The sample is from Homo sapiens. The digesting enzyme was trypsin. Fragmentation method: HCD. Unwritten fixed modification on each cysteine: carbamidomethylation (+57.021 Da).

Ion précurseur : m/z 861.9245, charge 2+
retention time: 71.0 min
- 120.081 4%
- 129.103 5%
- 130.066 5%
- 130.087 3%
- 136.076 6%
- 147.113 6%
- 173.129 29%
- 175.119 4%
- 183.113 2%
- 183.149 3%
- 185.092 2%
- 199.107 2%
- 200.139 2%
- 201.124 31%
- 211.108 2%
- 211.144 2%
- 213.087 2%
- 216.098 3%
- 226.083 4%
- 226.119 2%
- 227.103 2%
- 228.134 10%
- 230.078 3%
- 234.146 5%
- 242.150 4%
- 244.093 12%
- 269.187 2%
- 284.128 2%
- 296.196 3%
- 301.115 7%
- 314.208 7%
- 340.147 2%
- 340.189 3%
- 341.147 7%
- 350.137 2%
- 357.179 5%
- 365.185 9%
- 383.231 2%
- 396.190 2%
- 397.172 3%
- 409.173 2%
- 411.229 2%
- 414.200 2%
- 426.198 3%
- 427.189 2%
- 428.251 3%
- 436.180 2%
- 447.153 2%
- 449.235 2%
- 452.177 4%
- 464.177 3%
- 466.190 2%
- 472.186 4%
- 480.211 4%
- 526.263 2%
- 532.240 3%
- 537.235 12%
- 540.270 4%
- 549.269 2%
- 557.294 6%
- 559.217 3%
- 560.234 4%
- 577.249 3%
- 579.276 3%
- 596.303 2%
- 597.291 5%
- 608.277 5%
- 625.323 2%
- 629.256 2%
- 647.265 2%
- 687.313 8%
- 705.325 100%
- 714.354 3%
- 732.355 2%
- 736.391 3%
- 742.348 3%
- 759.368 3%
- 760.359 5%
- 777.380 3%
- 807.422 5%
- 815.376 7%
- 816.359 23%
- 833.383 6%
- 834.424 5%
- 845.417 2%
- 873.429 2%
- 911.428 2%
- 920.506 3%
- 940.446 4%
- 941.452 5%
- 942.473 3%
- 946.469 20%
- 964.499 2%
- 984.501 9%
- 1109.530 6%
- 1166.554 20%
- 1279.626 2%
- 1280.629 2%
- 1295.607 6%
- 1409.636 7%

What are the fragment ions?
y1-H2O 129.103, y1-NH3 130.087, immonium Y 136.076, y1 147.113, a2 173.129, b2-H2O 183.113, internal-LN-CO 200.139, b2 201.124, internal-NE-CO 216.098, internal-NE-H2O 226.083, internal-QP 226.119, internal-LN 228.134, y2 234.146, internal-LQ 242.150, internal-NE 244.093, b3-H2O 296.196, internal-NEG 301.115, b3 314.208, internal-PAGD 341.147, internal-EGY 350.137, internal-LNE 357.179, y3 365.185, b4-NH3 411.229, internal-LNEG 414.200, b4 428.251, internal-NEGY 464.177, internal-PAGDM 472.186, y4 480.211, y5 537.235, b5-NH3 540.270, b5 557.294, internal-PAGDMS 559.217, b6-H2O 596.303, b6-NH3 597.291, y6 608.277, y7-H2O 687.313, y7 705.325, b7-H2O 759.368, b7-NH3 760.359, b7 777.380, y8-H2O 815.376, y8-NH3 816.359, y8 833.383, b8-NH3 873.429, y9 946.469, y10 1109.530, y11 1166.554, y12 1295.607, y13 1409.636

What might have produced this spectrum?
  SLLNEGYLQPAGDMSK (0.99)

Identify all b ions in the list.
b2, b3, b4, b5 and b7.

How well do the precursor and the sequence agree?
m/z calculated: 861.9220. Resulting error: +2.9 ppm.

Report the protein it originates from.
Pleckstrin (PLEK, P08567), residues 183 to 198.